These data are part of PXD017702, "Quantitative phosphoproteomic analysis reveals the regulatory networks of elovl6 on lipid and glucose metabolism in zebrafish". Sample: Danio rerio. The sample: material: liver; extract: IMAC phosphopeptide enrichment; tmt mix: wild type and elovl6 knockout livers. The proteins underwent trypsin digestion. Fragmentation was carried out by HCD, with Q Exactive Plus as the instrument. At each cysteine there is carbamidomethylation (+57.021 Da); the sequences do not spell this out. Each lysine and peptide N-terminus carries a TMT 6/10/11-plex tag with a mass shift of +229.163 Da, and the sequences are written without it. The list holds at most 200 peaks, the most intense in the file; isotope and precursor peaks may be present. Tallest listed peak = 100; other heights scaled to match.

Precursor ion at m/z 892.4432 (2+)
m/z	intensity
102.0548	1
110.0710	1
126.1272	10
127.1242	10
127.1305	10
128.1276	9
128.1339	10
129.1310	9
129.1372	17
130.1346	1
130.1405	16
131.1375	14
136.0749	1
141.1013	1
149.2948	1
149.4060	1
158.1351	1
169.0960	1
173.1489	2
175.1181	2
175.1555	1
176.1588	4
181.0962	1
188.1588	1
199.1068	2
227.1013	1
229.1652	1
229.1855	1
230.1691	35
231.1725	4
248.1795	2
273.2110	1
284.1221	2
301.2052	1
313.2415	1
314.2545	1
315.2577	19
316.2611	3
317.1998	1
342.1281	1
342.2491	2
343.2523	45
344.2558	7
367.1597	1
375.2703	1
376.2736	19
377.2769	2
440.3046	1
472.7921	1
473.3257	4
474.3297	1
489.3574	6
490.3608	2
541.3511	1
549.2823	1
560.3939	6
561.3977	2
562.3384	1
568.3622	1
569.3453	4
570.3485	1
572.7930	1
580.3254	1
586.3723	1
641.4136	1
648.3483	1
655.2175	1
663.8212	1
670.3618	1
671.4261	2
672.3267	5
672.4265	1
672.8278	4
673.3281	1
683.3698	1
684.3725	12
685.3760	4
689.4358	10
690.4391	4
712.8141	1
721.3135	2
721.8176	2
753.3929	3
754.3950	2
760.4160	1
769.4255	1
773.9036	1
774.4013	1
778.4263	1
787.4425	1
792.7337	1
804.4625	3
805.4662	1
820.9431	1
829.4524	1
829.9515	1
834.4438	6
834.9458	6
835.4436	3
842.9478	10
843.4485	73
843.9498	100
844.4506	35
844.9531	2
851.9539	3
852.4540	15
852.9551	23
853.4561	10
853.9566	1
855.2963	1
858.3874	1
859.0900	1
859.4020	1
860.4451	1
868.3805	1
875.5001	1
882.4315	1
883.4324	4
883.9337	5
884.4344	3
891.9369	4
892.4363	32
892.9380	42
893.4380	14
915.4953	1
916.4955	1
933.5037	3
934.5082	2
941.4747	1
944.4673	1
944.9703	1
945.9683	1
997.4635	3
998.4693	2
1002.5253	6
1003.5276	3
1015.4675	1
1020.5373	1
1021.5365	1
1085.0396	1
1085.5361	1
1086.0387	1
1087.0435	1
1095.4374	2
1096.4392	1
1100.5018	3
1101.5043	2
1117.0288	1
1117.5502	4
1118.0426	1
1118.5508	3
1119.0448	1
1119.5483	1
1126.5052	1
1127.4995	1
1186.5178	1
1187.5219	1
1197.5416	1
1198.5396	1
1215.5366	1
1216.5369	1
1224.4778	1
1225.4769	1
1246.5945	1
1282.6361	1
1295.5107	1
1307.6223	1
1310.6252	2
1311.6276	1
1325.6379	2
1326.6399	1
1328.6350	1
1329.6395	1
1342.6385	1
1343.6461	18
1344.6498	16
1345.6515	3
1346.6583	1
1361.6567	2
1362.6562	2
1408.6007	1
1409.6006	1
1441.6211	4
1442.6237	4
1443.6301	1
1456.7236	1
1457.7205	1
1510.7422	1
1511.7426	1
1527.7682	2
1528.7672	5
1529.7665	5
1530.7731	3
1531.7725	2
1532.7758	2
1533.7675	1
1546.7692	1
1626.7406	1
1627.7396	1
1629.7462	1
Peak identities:
376.27 y1 +K
489.36 y2 +L
560.39 y3 +A
689.44 y4 +E
804.46 y5 +D
933.50 y6 +E
1100.50 y7 +S(+79.97)
1215.54 y8 +D
1441.62 y10 +PE
721.31 y10^2
343.25 b1 +L
440.30 b2 +P
569.35 b3 +E
684.37 b4 +D
1095.44 b7 +S(+79.97)ED
1224.48 b8 +E
1295.51 b9 +A
1408.60 b10 +L
671.43 y4-H2O
787.44 y5-NH3
915.50 y6-H2O
1002.53 y7-H3PO4
1117.55 y8-H3PO4
1246.59 y9-H3PO4
1343.65 y10-H3PO4
672.33 y10-H3PO4^2
753.39 b5-H3PO4
882.43 b6-H3PO4
997.46 b7-H3PO4
1126.51 b8-H3PO4
1197.54 b9-H3PO4
1310.63 b10-H3PO4
315.26 a1
541.35 a3
843.45 precursor-H3PO4^2
883.43 precursor-H2O^2
892.44 precursor^2
199.11 internal PE-CO
227.10 internal PE
342.13 internal PED
102.05 immonium E
230.17 intact tag
126.13 tag reporter
127.12 tag reporter
127.13 tag reporter
128.13 tag reporter
128.13 tag reporter
129.13 tag reporter
129.14 tag reporter
130.13 tag reporter
130.14 tag reporter
131.14 tag reporter
231.17 intact tag M+1
316.26 a1 M+1
344.26 b1 M+1
377.28 y1 M+1
490.36 y2 M+1
561.40 y3 M+1
570.35 b3 M+1
672.43 y4-H2O M+1
672.83 y10-H3PO4^2 M+1
673.33 y10-H3PO4^2 M+2
685.38 b4 M+1
690.44 y4 M+1
721.82 y10^2 M+1
754.40 b5-H3PO4 M+1
805.47 y5 M+1
843.95 precursor-H3PO4^2 M+1
844.45 precursor-H3PO4^2 M+2
844.95 precursor-H3PO4^2 M+3
883.93 precursor-H2O^2 M+1
884.43 precursor-H2O^2 M+2
892.94 precursor^2 M+1
893.44 precursor^2 M+2
916.50 y6-H2O M+1
934.51 y6 M+1
998.47 b7-H3PO4 M+1
1003.53 y7-H3PO4 M+1
1096.44 b7 M+1
1101.50 y7 M+1
1118.55 y8-H3PO4 M+1
1119.55 y8-H3PO4 M+2
1127.50 b8-H3PO4 M+1
1198.54 b9-H3PO4 M+1
1216.54 y8 M+1
1225.48 b8 M+1
1311.63 b10-H3PO4 M+1
1344.65 y10-H3PO4 M+1
1345.65 y10-H3PO4 M+2
1346.66 y10-H3PO4 M+3
1409.60 b10 M+1
1442.62 y10 M+1
1443.63 y10 M+2
Matches:
1. LPEDS(+79.97)EDEALK (confidence 99%)
Modified residues: phosphorylation on S5; Molecular formula: C68[13C]8H125N14[15N]2O30P; Calculated mass: 1782.8694 Da; Explained intensity: 79%; Protein: Coiled-coil domain-containing protein 82 (ccdc82, Q7SYI8); Protein positions: 144-154; Observed mass: 1782.872 Da; Order not shown by the fragments: none